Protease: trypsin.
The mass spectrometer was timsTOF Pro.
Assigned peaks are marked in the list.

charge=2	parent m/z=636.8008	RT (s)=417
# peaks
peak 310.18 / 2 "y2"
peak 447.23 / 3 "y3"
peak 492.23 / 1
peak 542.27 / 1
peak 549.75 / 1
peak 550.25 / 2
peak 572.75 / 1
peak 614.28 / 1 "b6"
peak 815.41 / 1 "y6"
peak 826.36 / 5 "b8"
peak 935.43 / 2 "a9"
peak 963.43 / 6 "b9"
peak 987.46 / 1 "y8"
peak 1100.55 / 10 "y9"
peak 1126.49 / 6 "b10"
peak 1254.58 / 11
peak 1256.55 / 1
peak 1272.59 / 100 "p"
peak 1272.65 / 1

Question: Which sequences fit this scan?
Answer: GDIGDRPDHYK
How sure: 99%

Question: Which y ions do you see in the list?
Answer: y2, y3, y6, y8 and y9.

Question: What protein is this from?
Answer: Alpha-1,2-mannosyltransferase MNN2 (MNN2, P38069), residues 113 to 123.

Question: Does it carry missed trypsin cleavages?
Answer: Zero.